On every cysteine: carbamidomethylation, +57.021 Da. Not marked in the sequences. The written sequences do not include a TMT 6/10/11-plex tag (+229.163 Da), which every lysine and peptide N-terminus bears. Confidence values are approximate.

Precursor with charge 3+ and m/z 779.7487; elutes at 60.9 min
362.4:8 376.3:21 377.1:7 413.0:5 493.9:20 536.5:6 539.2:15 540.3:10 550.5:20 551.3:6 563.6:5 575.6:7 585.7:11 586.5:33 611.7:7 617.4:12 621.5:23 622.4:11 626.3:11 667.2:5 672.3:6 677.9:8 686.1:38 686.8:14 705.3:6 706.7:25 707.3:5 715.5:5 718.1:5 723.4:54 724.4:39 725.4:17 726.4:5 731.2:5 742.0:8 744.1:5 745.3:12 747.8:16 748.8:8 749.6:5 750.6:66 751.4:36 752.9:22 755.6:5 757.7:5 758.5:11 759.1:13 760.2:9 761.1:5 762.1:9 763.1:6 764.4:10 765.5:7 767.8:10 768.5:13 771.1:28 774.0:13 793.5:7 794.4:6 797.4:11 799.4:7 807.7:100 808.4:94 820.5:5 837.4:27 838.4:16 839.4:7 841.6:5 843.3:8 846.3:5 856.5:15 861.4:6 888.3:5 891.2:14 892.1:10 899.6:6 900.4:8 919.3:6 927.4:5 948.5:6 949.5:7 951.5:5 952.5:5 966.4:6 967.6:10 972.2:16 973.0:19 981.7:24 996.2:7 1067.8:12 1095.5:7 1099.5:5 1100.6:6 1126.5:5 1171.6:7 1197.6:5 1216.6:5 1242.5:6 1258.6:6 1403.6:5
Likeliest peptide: HLATGN[Deamidated]YLAAEENPSYK
Match confidence: 65%
Other possibilities: HLATGNYLAAEENPSYK via the M+1 peak, 20%; another sequence or form, 15%
The extra dalton could be deamidation or an isotope peak.
Protein: Inositol 1,4,5-trisphosphate-gated calcium channel ITPR3 (ITPR3, Q14573)
Taxon: Homo sapiens
What each peak is, assuming the first:
* 362.4 = y4++
* 376.3 = y1
* 377.1 = y1 M+1
* 539.2 = y2
* 586.5 = b9++
* 626.3 = y3
* 686.1 = b11++
* 705.3 = y4-H2O
* 723.4 = y4
* 750.6 = b12++
* 774.0 = precursor-H2O+++
* 807.7 = b13++
* 837.4 = y5
* 838.4 = y5 M+1
* 843.3 = y13++
* 856.5 = b14++
* 948.5 = y6-H2O
* 949.5 = y6-NH3
* 966.4 = y6
* 981.7 = b16++
* 1095.5 = y7
* 1100.6 = b8
* 1171.6 = b9
* 1242.5 = b10

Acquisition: Biological source: Homo sapiens. The digesting enzyme was trypsin. The mass spectrometer used was Orbitrap Fusion, with CID as the fragmentation method. Fragment m/z values are accurate only to about 0.5.